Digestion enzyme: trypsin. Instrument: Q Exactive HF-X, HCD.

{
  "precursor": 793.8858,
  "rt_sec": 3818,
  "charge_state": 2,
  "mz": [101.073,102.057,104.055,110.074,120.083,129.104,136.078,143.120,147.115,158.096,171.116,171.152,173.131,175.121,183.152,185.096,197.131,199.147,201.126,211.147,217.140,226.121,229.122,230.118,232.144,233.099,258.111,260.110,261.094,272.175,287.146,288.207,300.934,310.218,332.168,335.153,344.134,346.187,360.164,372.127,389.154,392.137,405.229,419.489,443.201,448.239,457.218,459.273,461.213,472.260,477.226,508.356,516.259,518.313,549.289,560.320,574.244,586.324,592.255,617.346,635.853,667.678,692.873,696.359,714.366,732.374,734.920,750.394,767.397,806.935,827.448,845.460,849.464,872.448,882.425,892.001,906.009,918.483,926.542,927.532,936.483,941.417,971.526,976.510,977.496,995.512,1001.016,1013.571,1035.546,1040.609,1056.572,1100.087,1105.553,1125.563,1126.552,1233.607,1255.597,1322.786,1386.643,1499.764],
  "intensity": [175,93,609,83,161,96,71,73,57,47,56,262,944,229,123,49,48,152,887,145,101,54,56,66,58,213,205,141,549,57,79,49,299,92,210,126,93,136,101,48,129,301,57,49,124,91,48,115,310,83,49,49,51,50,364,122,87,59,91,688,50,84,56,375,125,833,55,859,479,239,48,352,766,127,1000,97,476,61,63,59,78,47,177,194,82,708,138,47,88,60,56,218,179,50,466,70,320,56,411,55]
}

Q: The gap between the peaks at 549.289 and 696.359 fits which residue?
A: A difference of 147.070 is observed; it matches phenylalanine (F), residue mass 147.068.

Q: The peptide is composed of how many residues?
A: Residue count: 13.

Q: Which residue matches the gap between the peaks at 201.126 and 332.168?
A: Between the peaks lies a gap of 131.042, matching methionine (M), for which the residue mass is 131.040.

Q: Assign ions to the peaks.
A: 882.43 y7+ | 173.13 a2+ | 201.13 b2+ | 995.51 y8+ | 104.06 imm. M | 261.09 internal ME | 767.40 y6+ | 1126.55 y9+ | 1386.64 y11+ | 696.36 y5+ | 549.29 y4+ | 1255.60 y10+ | 461.21 b4+ | 392.14 internal MEM | 175.12 y1+ | 233.10 internal ME-CO | 332.17 b3+ | 120.08 imm. F | 335.15 y2+ | 443.20 b4-H2O+ | 360.16 internal VME | 102.06 imm. E | 592.26 b5+ | 448.24 y3+ | 574.24 b5-H2O+ | 977.50 y8-H2O+ | 229.12 internal ID | 158.10 y1-NH3+

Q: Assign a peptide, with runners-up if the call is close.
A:
#1 TVMEMIDAFTIC(+57.02)R - 0.99

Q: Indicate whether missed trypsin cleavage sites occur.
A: Missed cleavages: none.

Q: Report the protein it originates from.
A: 1,4-dihydroxy-2-naphthoyl-CoA synthase (menB, A0A1D2LP08, Brochothrix thermosphacta), residues 41 to 53.

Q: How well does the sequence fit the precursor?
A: Taking 793.8724 as the calculated m/z, the error equals +16.9 ppm.